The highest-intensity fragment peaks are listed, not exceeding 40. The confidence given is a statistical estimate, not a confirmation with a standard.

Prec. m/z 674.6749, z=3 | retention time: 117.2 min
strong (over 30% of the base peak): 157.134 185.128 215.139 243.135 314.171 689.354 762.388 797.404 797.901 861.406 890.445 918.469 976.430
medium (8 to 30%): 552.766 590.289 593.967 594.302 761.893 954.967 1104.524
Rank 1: LEGKDYIVKDGDVMHFR (prob. 0.99)
Calculated mass: 2021.0040 Da | Precursor error: -0.6 ppm | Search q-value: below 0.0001 | Protein match: Ribosome-binding ATPase YchF (ychF, Q88PX9) | Measured neutral mass: 2021.003 Da | Order not shown by the fragments: G3-V8, G11-D12, M14-R17
Peak annotations:
- y4, 590.29
- y5, 689.35
- y7, 861.41
- y8, 976.43
- y9, 1104.52
- y9²⁺, 552.77
- y15²⁺, 890.45
- y15³⁺, 593.97
- y16²⁺, 954.97
- b2, 243.14
- a2, 215.14

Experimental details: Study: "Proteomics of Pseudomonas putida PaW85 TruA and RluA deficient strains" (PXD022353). Species of origin: Pseudomonas putida KT2440. Sample details: strain: PaW85 (KT2440 isogenic); material: whole cells; genotype: truA deletion; medium: M9 glucose + casamino acids; time: mid-log phase. Protease: trypsin. Measured on LTQ Orbitrap XL.